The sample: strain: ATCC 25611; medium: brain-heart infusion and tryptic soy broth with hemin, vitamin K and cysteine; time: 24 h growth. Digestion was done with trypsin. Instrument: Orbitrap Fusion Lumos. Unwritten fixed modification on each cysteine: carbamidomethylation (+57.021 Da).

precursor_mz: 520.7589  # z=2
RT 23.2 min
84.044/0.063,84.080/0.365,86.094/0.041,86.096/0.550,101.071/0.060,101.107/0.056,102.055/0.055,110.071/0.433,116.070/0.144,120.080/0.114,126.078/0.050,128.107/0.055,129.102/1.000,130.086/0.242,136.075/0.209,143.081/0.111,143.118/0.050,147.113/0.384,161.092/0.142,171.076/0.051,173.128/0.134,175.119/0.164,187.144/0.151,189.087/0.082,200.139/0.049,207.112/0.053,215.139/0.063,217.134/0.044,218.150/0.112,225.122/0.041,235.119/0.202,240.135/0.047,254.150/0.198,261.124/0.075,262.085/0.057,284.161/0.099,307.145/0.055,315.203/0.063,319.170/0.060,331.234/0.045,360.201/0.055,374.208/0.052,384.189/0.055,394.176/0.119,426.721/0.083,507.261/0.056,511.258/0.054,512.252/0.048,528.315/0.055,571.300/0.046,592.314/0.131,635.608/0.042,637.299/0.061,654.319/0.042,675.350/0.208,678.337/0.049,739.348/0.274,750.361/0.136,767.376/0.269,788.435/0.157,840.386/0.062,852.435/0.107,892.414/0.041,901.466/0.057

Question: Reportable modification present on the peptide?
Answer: Yes - oxidation on M4 and oxidation on M6.

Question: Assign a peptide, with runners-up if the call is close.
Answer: STIM[Oxidation]NM[Oxidation]LAK
Reliability: almost certain, 99%

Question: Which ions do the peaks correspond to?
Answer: 147.11 is y1; 218.15 is y2; 331.23 is y3; 592.31 is y5; 739.35 is y6; 852.44 is y7; 426.72 is y7++; 189.09 is b2; 129.10 is y1-H2O; 130.09 is y1-NH3; 200.14 is y2-H2O; 528.32 is y5-CH4SO; 675.35 is y6-CH4SO; 788.44 is y7-CH4SO; 171.08 is b2-H2O; 284.16 is b3-H2O; 161.09 is a2; 512.25 is precursor-NH3++; 84.08 is imm. K-NH3; 86.10 is imm. L/I; 101.11 is imm. K

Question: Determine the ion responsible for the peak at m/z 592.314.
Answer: The annotation at m/z 592.314 is y5, which stands for the last 5 residues (NMLAK), charge 1+.